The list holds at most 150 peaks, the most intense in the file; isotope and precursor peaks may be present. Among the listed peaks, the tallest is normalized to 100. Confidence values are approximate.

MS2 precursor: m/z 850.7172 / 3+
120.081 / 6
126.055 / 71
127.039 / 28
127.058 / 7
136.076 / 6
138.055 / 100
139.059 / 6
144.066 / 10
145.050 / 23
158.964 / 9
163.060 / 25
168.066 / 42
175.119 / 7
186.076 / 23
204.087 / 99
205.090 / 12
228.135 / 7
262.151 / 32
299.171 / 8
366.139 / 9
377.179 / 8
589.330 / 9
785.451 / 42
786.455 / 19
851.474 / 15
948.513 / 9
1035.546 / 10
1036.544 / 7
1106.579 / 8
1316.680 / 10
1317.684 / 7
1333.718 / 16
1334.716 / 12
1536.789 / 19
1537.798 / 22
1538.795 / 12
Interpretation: LN[+1216.4229]ASYPVLVDSR
Reliability: 90%
Modified residues: an N-glycan of composition HexNAc2Hex5 on N2 | Molecular formula: C105H172N18O54 | Calculated mass: 2549.1266 Da | Error: +1.2 ppm | Bond coverage: 8 of 11 | Precursor neutral mass: 2549.130 Da
Annotation:
* 136.076 = Y immonium
* 138.055 = ox HexNAc fragment
* 139.059 = ox HexNAc fragment 13C
* 144.066 = ox HexNAc fragment
* 168.066 = ox HexNAc-2H2O
* 175.119 = y1
* 186.076 = ox HexNAc-H2O
* 204.087 = ox HexNAc
* 205.090 = ox HexNAc 13C
* 228.135 = b2
* 262.151 = y2
* 299.171 = b3
* 366.139 = ox HexHexNAc
* 377.179 = y3
* 589.330 = y5
* 785.451 = y7
* 786.455 = y7 13C
* 948.513 = y8
* 1035.546 = y9
* 1036.544 = y9 13C
* 1106.579 = y10
* 1333.718 = Y0
* 1334.716 = Y0 13C
* 1536.789 = Y1
* 1537.798 = Y1 13C
* 1538.795 = Y1 13C2

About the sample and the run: Sample from Rattus norvegicus. Conditions of this sample: method: nanoLC-MS/MS, data-dependent acquisition, label-free. The digest was prepared with trypsin.